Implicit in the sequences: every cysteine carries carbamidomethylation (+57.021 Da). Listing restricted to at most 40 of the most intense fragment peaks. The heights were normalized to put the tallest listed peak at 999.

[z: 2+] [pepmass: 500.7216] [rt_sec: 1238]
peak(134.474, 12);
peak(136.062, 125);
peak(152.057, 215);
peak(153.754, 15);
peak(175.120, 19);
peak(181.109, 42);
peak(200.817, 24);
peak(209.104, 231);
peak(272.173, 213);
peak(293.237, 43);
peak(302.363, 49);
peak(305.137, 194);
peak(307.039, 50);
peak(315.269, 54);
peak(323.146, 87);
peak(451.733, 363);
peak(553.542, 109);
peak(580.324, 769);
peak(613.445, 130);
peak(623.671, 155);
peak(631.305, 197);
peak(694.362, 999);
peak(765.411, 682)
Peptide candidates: {"HANPAAS[+79.9663]PR": "99%"}
Mods: phosphorylation on S7
Cleavages seen: 4 of 8
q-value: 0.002
Organism: Mus musculus
Observed mass: 999.429 Da
Order taken from the database: H1-A2, P4-S7
Identified fragments: {"175.120": "y1 +R", "272.173": "y2 +P", "209.104": "b2 +HA", "323.146": "b3 +N", "580.324": "y6-H3PO4", "694.362": "y7-H3PO4", "765.411": "y8-H3PO4", "305.137": "b3-H2O", "631.305": "b7-H3PO4", "181.109": "a2", "451.733": "precursor-H3PO4²⁺"}

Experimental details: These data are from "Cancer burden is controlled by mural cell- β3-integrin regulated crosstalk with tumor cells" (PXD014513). Species sampled: Mus musculus. Sample details: extract: TiO2 phosphopeptide enrichment. The peptides come from proteins digested with trypsin. The peptides were measured on Q Exactive Plus.